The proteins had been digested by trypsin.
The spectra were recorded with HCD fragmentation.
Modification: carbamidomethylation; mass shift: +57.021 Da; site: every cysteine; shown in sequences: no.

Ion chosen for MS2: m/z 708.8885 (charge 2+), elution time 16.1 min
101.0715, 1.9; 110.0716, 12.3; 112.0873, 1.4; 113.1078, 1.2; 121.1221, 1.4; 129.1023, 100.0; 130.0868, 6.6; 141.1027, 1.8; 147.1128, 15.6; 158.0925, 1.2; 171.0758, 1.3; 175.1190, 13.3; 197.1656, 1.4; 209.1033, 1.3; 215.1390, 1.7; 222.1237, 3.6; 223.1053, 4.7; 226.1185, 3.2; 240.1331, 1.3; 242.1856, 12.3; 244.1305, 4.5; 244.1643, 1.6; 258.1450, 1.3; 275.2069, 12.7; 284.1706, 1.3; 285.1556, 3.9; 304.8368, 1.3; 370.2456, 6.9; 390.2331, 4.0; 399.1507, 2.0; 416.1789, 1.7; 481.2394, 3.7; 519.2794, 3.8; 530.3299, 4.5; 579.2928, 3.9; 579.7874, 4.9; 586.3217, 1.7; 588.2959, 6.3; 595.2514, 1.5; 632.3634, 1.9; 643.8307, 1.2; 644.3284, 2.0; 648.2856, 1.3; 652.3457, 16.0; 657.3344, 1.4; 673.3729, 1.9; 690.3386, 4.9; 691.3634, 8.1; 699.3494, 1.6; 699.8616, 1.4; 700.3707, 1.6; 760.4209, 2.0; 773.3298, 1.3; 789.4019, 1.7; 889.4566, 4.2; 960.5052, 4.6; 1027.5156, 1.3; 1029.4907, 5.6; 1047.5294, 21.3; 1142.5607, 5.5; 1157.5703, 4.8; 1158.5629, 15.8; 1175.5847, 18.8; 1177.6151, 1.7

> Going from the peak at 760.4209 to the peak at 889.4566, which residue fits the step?
The two peaks differ by 129.0357; this matches glutamate (E), residue mass 129.0426.

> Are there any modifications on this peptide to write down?
Modifications to report: none.

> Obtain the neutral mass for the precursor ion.
Evaluating 2 × (m/z − 1.00728) gives 1415.762 Da.

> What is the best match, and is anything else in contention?
1) IKQSAEQLEDKK (confidence 0.99)

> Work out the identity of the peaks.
{"147.1128": "y1", "275.2069": "y2", "390.2331": "y3", "519.2794": "y4", "632.3634": "y5", "760.4209": "y6", "889.4566": "y7", "960.5052": "y8", "1047.5294": "y9", "1175.5847": "y10", "588.2959": "y10^2", "652.3457": "y11^2", "242.1856": "b2", "370.2456": "b3", "1142.5607": "b10", "129.1023": "y1-H2O", "130.0868": "y1-NH3", "1157.5703": "y10-H2O", "1158.5629": "y10-NH3", "579.2928": "y10-H2O^2", "579.7874": "y10-NH3^2", "643.8307": "y11-NH3^2", "700.3707": "p-NH3^2", "244.1305": "internal-DK", "416.1789": "internal-QSAE", "101.0715": "Q immonium"}

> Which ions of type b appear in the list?
b2, b3 and b10.

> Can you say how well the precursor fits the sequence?
Calculation gives m/z 708.8883, hence an error of +0.3 ppm.

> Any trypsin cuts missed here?
Missed cleavage count: 2; located after K2 and K11.

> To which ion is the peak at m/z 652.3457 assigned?
The signal at m/z 652.3457 corresponds to y11^2, namely the last 11 residues (KQSAEQLEDKK), charge 2+.